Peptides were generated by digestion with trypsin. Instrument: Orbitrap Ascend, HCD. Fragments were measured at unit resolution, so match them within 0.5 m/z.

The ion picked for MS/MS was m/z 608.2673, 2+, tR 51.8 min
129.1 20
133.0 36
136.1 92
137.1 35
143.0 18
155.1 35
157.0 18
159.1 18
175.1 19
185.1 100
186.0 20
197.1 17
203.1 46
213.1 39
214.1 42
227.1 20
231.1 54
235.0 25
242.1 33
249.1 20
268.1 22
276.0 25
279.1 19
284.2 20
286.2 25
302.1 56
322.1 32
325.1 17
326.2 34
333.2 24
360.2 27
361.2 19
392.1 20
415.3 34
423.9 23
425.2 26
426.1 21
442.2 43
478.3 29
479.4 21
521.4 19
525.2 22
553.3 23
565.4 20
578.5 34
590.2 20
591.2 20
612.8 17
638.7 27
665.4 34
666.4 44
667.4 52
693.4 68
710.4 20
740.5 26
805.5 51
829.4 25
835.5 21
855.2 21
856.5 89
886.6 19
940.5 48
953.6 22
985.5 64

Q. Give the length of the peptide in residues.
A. 9 residues.

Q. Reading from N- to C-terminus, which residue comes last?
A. Lysine, written K.

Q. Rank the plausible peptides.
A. DDEYDYLFK[+8.0142]
Chance of being right: 0.99

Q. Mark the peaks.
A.
136.1	imm(Y)
155.1	y1
203.1	a2
213.1	b2-H2O
231.1	b2
284.2	y2-H2O
302.1	y2
360.2	b3
415.3	y3
578.5	y4
693.4	y5
856.5	y6
985.5	y7